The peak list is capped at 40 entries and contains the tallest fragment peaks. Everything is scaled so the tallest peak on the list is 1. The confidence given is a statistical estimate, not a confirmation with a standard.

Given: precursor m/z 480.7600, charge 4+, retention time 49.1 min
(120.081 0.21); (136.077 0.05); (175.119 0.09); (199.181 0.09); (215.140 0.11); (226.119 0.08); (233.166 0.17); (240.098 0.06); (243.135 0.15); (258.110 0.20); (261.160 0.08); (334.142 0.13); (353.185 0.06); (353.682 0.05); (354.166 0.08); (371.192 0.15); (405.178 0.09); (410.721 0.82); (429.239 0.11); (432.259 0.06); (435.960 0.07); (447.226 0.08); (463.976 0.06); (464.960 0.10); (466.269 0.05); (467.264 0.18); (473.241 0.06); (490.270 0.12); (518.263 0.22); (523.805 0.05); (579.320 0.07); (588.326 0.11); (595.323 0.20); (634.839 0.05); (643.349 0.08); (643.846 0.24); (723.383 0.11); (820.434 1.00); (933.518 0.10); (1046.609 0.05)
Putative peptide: LFADAVQELLPQYKER
Conf.: secure
Modifications: none
Chemical formula: C88H138N22O26
Theoretical neutral mass: 1919.0153 Da
Share of listed intensity explained: 88%
Fragment assignments: 120.081 is Imm-F | 136.077 is Imm-Y | 175.119 is y1 | 215.140 is internal EL-CO | 226.119 is internal PQ | 233.166 is a2 | 240.098 is internal QE-H2O | 243.135 is internal EL | 258.110 is internal QE | 261.160 is b2 | 334.142 is internal FAD | 353.185 is y5-H2O^2 | 353.682 is y5-NH3^2 | 371.192 is internal QEL | 405.178 is internal FADA | 410.721 is y6^2 | 432.259 is y3 | 447.226 is b4 | 467.264 is y7^2 | 490.270 is a5 | 518.263 is b5 | 523.805 is y8^2 | 579.320 is y9-H2O^2 | 588.326 is y9^2 | 595.323 is y4 | 643.349 is y10-H2O^2 | 643.846 is y10-NH3^2 | 723.383 is y5 | 820.434 is y6 | 933.518 is y7 | 1046.609 is y8

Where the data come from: The sample originates from Homo sapiens. Digestion was done with trypsin. Note that fragmentation was by HCD.